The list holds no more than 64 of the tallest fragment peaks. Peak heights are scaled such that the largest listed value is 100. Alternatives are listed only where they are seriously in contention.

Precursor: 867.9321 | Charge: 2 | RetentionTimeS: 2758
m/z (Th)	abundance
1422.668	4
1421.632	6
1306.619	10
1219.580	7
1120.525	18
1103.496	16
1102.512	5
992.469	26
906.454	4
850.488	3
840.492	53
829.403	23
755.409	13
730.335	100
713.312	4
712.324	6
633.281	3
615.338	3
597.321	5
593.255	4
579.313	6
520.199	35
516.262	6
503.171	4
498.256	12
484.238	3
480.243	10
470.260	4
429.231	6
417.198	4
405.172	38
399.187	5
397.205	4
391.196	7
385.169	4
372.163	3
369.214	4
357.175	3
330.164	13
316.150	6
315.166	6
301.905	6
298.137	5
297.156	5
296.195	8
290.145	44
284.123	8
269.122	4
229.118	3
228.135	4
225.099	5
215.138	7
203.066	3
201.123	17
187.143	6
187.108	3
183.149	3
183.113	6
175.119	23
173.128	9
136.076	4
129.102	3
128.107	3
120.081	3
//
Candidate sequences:
* VTLDSVQYVPIN[+0.9840]DDR (confidence 0.99)
Modified residues: deamidation on N12
Chemical formula: C75H119N19O28
Monoisotopic mass: 1733.8472 Da
Error: +1.4 ppm
Intensity explained: 75%
Cleavages seen: 12 of 14
Observed mass: 1733.850 Da
Order taken from the database: V1-T2, L3-D4
Peak identities:
y6: 730.335
y2: 290.145
y3: 405.172
y4: 520.199
y8: 992.469
y7: 829.403
y1: 175.119
y9: 1120.525
b2: 201.123
y9-NH3: 1103.496
internal-TLD: 330.164
b5-H2O: 498.256
y11: 1306.619
a2: 173.128
b3-H2O: 296.195
internal-VQY: 391.196
internal-TL: 215.138
b4: 429.231
internal-LDS: 316.150
internal-TL-CO: 187.143
y6-H2O: 712.324
b2-H2O: 183.113
internal-SVQ: 315.166
b5: 516.262
b6-H2O: 597.321
internal-SVQ-H2O: 297.156
internal-LDS-H2O: 298.137
y9-H2O: 1102.512
internal-VQ: 228.135
y6-NH3: 713.312
imm. Y: 136.076
b8: 906.454
y4-NH3: 503.171
internal-TLDS: 417.198
y5: 633.281
internal-DS: 203.066
internal-SV: 187.108
b6: 615.338
internal-LD: 229.118

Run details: The protease here was trypsin. For these measurements the instrument was Q Exactive and fragmentation was done by HCD.